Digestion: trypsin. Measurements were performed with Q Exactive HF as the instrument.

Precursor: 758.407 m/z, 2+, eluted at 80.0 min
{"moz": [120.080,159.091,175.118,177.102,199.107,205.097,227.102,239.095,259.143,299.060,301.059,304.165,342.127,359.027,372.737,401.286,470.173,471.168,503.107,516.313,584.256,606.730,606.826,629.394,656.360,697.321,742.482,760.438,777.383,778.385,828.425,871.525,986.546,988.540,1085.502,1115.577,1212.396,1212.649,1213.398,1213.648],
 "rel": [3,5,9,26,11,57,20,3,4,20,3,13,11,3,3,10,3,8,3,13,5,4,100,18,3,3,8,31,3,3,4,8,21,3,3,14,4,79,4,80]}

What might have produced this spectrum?
GFVPEDELIDILR, 99%

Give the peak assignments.
120.080 (immonium F); 175.118 (y1); 177.102 (a2); 199.107 (int PE-CO); 205.097 (b2); 227.102 (int PE); 304.165 (b3); 342.127 (int PED); 401.286 (y3); 471.168 (int PEDE); 516.313 (y4); 584.256 (int PEDEL); 606.826 (y10++); 629.394 (y5); 656.360 (y11++); 742.482 (y6); 871.525 (y7); 986.546 (y8); 1212.649 (y10); 1213.648 (y10 iso1)